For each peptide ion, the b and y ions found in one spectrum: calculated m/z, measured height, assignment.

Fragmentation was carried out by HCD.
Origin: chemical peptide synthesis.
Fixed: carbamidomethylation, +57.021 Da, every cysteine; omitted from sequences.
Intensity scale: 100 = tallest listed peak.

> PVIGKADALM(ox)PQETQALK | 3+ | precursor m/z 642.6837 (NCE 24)
147.113 5 y1
197.128 32 b2
260.197 2 y2
310.213 5 b3
331.234 2 y3
367.234 1 b4
376.719 1 b8(2+)
433.261 10 b9(2+)
457.751 62 y8(2+)
459.293 1 y4
495.329 1 b5
506.778 60 b10(2+)
531.268 18 y9(2+)
560.340 5 y5
566.366 1 b6
587.810 1 y10(2+)
619.334 3 b12(2+)
681.393 2 b7
683.855 1 b13(2+)
689.383 9 y6
752.430 9 b8
780.409 2 y14(2+)
798.409 1 b15(2+)
808.919 12 y15(2+)
817.441 7 y7
865.461 54 y16(2+)
890.469 1 b17(2+)
914.494 100 y8
914.995 10 y17(2+)
1012.550 15 b10
1061.530 6 y9

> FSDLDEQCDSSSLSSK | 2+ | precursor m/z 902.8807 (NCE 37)
147.113 22 y1
234.145 44 y2
235.108 31 b2
321.177 80 y3
350.135 100 b3
434.261 31 y4
463.219 6 b4
521.293 36 y5
578.246 8 b5
608.325 34 y6
695.357 49 y7
707.288 2 b6
810.384 32 y8
835.347 2 b7
970.415 42 y9
1098.473 16 y10
1227.516 13 y11
1342.543 18 y12
1455.627 2 y13
1571.617 2 b14

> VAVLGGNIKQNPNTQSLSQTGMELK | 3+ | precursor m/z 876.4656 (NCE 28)
147.113 15 y1
171.113 79 b2
260.197 11 y2
270.181 100 b3
383.265 18 b4
611.351 12 b7
678.349 29 y6
724.435 13 b8
767.383 17 y14(2+)
806.408 20 y7
893.440 69 y8
952.481 15 y17(2+)
1006.524 38 y9
1093.556 57 y10
1123.066 63 y21(2+)
1179.608 38 y22(2+)
1221.614 24 y11
1229.142 17 y23(2+)
1533.758 24 y14

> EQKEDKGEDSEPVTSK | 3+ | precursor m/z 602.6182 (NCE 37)
147.113 37 y1
234.145 54 y2
258.108 8 b2
266.160 14 y5(2+)
335.193 68 y3
434.261 7 y4
515.246 4 b4
531.314 100 y5
588.791 10 y11(2+)
630.273 5 b5
638.270 5 b11(2+)
646.304 10 y12(2+)
660.356 5 y6
710.826 7 y13(2+)
747.388 19 y7
774.873 18 y14(2+)
862.415 25 y8
991.458 7 y9
1048.479 15 y10
1275.534 3 b11

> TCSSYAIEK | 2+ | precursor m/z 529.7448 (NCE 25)
147.113 3 y1
262.086 39 b2
276.155 6 y2
349.118 3 b3
389.239 3 y3
436.150 1 b4
460.277 5 y4
479.221 24 y8(2+)
599.213 1 b5
623.340 6 y5
670.250 1 b6
710.372 15 y6
783.334 1 b7
797.404 100 y7
912.377 1 b8
957.435 7 y8

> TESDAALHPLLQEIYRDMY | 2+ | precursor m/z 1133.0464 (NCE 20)
231.098 2 b2
504.194 4 b5
575.231 12 b6
584.250 8 y4
688.315 23 b7
747.313 8 y5
789.393 16 y12(2+)
825.374 100 b8
845.935 9 y13(2+)
860.397 8 y6
881.453 6 y14(2+)
916.972 39 y15(2+)
919.476 11 b16(2+)
922.427 3 b9
974.485 4 y16(2+)
976.989 32 b17(2+)
989.440 6 y7
1018.001 28 y17(2+)
1035.510 8 b10
1042.510 44 b18(2+)
1082.523 3 y18(2+)
1117.498 10 y8
1148.595 9 b11
1230.582 7 y9
1276.653 4 b12
1343.666 4 y10
1405.696 5 b13
1440.719 89 y11
1518.780 4 b14
1577.778 32 y12
1690.862 8 y13

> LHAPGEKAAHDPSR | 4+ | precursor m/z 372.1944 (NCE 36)
175.119 24 y1
180.106 7 y3(2+)
251.150 28 b2
262.151 14 y2
306.148 9 y5(2+)
322.187 15 b3
341.667 2 y6(2+)
359.204 100 y3
377.186 3 y7(2+)
388.863 3 y11(3+)
441.233 3 y8(2+)
474.231 9 y4
534.265 4 y10(2+)
611.290 7 y5
682.327 8 y6
753.364 10 y7
881.459 1 y8
1067.523 1 y10

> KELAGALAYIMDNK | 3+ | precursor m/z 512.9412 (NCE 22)
147.113 2 y1
254.115 1 y4(2+)
261.156 14 y2
285.666 3 b6(2+)
310.657 18 y5(2+)
342.208 20 b7(2+)
371.229 1 b3
376.183 18 y3
377.727 33 b8(2+)
392.189 38 y6(2+)
427.707 13 y7(2+)
442.266 1 b4
459.258 19 b9(2+)
484.250 4 y8(2+)
499.287 4 b5
507.223 100 y4
515.800 8 b10(2+)
570.325 75 b6
620.307 94 y5
683.409 90 b7
754.446 95 b8
783.371 87 y6
854.408 39 y7
917.509 47 b9
967.492 1 y8
1030.593 6 b10

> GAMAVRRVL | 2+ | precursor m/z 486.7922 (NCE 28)
129.066 25 b2
132.102 34 y1
260.106 58 b3
331.143 45 b4
371.711 100 b7(2+)
387.271 27 y3
421.245 55 b8(2+)
422.763 19 y7(2+)
458.281 12 y8(2+)
586.313 22 b6

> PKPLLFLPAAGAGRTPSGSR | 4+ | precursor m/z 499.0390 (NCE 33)
175.119 3 y1
226.155 4 b2
252.132 1 y5(2+)
319.172 1 y3
323.208 1 b3
348.726 1 b6(2+)
395.543 30 y13(3+)
405.268 1 b7(2+)
406.204 1 y4
409.217 2 y8(2+)
433.237 1 y14(3+)
436.292 1 b4
444.736 2 y9(2+)
453.794 1 b8(2+)
473.247 20 y10(2+)
489.313 1 b9(2+)
503.257 2 y5
508.765 36 y11(2+)
544.284 36 y12(2+)
549.376 2 b5
592.810 100 y13(2+)
604.305 2 y6
649.352 3 y14(2+)
696.444 12 b6
722.886 2 y15(2+)
779.428 2 y16(2+)
809.528 5 b7
835.970 1 y17(2+)
977.618 1 b9

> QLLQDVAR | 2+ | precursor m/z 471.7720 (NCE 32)
175.119 21 y1
242.150 22 b2
246.156 17 y2
294.659 2 y5(2+)
345.224 44 y3
351.201 4 y6(2+)
355.234 8 b3
407.743 1 y7(2+)
460.251 66 y4
483.293 1 b4
588.310 81 y5
701.394 100 y6
768.425 1 b7
814.478 11 y7

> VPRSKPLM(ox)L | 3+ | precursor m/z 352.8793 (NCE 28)
132.102 16 y1
197.128 2 b2
279.137 11 y2
333.208 5 b6(2+)
353.230 9 b3
389.750 6 b7(2+)
392.221 2 y3
430.755 2 y7(2+)
463.268 3 b8(2+)
479.281 100 y8(2+)
489.274 4 y4
568.357 5 b5
665.409 2 b6